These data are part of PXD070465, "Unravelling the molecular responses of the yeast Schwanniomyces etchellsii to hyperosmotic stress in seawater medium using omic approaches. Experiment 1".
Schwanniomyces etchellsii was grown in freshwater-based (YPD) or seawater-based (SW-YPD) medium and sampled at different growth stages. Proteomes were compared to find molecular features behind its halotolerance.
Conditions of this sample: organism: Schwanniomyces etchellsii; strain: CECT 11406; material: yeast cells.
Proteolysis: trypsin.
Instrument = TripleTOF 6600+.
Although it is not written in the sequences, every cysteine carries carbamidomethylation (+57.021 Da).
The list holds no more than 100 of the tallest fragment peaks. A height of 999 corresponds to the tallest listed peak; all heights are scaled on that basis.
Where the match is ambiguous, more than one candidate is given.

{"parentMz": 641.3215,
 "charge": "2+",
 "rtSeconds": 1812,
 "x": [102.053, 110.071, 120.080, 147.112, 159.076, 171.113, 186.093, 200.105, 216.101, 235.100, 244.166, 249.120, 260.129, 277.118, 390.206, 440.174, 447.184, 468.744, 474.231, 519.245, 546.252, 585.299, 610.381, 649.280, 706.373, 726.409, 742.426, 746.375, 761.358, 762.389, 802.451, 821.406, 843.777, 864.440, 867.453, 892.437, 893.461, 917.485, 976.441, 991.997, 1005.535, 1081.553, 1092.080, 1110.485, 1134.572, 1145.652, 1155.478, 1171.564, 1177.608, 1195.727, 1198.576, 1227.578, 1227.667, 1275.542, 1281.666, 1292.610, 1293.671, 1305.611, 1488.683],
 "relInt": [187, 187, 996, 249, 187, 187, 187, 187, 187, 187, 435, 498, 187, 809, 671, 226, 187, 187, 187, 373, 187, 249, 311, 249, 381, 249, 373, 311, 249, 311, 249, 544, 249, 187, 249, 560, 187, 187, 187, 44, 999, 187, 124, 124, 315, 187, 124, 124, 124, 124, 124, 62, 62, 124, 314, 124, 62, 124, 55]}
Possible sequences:
1. FELADSLFDPK, 0.99
Elemental formula: C60H88N12O19 | Precursor mass error: -0.3 ppm | Explained intensity: 42% | Measured neutral mass: 1280.628 Da
Annotated peaks: 120.080 (immonium F), 147.112 (y1), 244.166 (y2), 249.120 (a2), 277.118 (b2), 390.206 (b3), 706.373 (y6), 821.406 (y7), 892.437 (y8), 1005.535 (y9), 1134.572 (y10)